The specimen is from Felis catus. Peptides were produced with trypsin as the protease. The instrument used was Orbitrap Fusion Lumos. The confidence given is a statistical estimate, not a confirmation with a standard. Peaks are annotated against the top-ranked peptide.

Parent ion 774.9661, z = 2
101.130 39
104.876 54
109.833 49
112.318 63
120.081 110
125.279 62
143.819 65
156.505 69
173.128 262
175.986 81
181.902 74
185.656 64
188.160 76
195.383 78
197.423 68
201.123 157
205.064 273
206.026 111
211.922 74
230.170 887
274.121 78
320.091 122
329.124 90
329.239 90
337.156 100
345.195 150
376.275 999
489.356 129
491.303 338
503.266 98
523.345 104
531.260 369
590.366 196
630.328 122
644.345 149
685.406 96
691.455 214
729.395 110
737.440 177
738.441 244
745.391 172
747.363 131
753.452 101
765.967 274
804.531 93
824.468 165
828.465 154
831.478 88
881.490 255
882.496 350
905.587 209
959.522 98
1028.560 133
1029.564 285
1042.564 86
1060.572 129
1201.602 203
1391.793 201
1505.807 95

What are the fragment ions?
230.170 intact tag, 345.195 b(1), 376.275 y(1), 489.356 y(2), 503.266 a(3), 531.260 b(3), 644.345 b(4), 691.455 y(4), 745.391 b(5), 804.531 y(5), 905.587 y(6), 959.522 b(7), 1042.564 b(8)-H2O, 1060.572 b(8)

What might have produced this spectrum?
#1 (tmt)-DGELTLTTLK(tmt)	confident, 99%

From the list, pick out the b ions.
b1, b3, b4, b5, b7 and b8.